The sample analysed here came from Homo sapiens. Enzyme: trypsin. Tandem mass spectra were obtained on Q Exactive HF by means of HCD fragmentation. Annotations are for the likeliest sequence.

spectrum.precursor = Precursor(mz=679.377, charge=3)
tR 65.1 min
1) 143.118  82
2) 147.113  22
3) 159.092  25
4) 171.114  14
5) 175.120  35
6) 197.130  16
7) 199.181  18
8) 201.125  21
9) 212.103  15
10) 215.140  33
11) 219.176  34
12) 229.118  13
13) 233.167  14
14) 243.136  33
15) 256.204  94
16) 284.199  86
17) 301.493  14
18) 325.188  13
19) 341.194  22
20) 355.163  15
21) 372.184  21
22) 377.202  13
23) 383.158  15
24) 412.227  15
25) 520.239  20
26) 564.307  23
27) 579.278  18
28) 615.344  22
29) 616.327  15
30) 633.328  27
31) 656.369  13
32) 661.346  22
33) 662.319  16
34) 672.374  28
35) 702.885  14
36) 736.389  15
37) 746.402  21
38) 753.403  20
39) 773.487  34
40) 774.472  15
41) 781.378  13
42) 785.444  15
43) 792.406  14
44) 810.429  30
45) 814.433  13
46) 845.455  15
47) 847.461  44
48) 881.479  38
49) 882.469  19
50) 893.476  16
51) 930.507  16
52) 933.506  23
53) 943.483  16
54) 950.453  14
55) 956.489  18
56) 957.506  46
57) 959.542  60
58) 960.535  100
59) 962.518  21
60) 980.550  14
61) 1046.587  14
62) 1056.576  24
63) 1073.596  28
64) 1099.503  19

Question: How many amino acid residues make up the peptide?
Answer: Residues: 19.

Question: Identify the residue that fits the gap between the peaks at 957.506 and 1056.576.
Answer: The match is valine (V): gap 99.070, residue mass 99.068.

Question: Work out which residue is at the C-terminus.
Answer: K, that is, lysine.

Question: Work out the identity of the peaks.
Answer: y1 +K at 147.113, y2 +H(+57.02) at 341.194, y3 +A at 412.227, y6 +PML at 753.403, y6^2 at 377.202, y7 +G at 810.429, y8 +A at 881.479, y9 +V at 980.550, b3 +IPN at 325.188, b6 +IYA at 672.374, b9 +IGD at 957.506, b10 +V at 1056.576, y6-17 at 736.389, y16-18^2 at 847.461

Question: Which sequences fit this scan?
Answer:
- IPNIYAIGDVVAGPMLAH(+57.02)K	90%

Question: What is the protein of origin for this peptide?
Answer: Dihydrolipoyl dehydrogenase, mitochondrial (DLD, P09622), residues 347 to 365.